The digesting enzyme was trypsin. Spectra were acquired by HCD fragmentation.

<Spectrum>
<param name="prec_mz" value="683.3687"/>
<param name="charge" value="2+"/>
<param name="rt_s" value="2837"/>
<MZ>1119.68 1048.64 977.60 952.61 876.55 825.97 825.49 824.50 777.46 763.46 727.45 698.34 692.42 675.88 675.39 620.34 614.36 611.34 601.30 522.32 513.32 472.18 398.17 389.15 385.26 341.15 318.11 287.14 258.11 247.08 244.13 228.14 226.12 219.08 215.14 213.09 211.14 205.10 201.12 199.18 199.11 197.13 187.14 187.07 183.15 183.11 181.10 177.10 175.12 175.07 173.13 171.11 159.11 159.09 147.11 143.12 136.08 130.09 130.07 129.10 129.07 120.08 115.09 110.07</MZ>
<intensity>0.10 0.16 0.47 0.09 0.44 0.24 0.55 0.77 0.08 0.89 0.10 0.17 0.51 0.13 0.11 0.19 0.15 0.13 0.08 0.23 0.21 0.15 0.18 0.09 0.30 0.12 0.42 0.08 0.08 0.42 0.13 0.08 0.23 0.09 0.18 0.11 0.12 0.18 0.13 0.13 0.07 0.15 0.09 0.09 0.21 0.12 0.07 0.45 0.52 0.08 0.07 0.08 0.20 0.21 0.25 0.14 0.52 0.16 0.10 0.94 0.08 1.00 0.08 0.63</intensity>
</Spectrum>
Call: MDAATIAGLHPLR (almost certain, 99%)
Theoretical neutral mass: 1364.7235 Da; Precursor error: -0.4 ppm; Explained intensity: 39%; Cleavages seen: 9 of 12; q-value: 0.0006; Precursor neutral mass: 1364.723 Da; Cleavage: one end was not made by the enzyme
Assigned peaks: y1 (175.12), y3 (385.26), y4 (522.32), y6 (692.42), y7 (763.46), y8 (876.55), y9 (977.60), y10 (1048.64), y11 (1119.68), b2 (247.08), b3 (318.11), b4 (389.15), y6-NH3 (675.39), b5-H2O (472.18), a2 (219.08), int. AAT-H2O (226.12), int. AAT (244.13), int. DAA (258.11), imm H (110.07)